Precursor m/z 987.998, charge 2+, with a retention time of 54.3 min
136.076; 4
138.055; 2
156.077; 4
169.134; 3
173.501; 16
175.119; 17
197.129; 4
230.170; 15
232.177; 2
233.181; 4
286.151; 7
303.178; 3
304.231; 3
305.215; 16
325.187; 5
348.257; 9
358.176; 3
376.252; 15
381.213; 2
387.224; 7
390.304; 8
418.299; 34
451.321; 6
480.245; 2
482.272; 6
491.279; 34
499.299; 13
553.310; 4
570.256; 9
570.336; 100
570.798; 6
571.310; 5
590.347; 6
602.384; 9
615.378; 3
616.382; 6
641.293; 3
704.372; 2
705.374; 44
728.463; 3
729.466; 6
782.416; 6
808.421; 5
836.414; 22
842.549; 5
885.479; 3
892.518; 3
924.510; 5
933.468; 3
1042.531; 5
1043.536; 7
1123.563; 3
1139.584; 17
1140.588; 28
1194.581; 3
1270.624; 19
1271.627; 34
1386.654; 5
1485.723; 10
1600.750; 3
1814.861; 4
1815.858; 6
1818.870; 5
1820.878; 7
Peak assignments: 136.08 (imm. Y) | 169.13 (internal PV-CO) | 175.12 (y(1)) | 197.13 (internal PV) | 286.15 (y(2)-NH3) | 303.18 (y(2)) | 305.22 (whole tag) | 325.19 (internal PVQ) | 348.26 (a(1)) | 358.18 (internal PPY) | 376.25 (b(1)) | 480.25 (internal PDAPV) | 482.27 (y(4)-NH3) | 491.28 (b(2)) | 499.30 (y(4)) | 553.31 (y(5)-NH3) | 570.26 (internal PPYPD) | 570.34 (y(5)) | 590.35 (b(3)) | 641.29 (internal PPYPDA) | 705.37 (b(4)) | 782.42 (y(7)) | 808.42 (a(5)) | 836.41 (b(5)) | 933.47 (b(6)) | 1042.53 (y(9)) | 1139.58 (y(10)) | 1270.62 (y(11))
Top candidate: (tmtpro)-ADVDMPPYPDAPVQR
Confidence in the match: firm
Modified residues: a TMTpro tag on the N-terminus
Calculated monoisotopic mass: 1973.9842 Da
Share of listed intensity explained: 58%
Bond coverage: 11 of 14
Protein match: Tudor domain-containing protein 7 (Tdrd7, Q9R1R4)
Location: 154-168
Stretches of unproven order: P7-Y8, P9-D10, P12-V13

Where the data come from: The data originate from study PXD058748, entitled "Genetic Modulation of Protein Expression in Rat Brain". The analysed material came from Rattus norvegicus. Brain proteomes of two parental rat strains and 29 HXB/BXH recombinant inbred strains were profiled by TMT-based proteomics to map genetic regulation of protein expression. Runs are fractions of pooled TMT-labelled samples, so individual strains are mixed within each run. Sample conditions: material: whole brain. Digestion was done with trypsin. These are HCD spectra acquired on Orbitrap Fusion.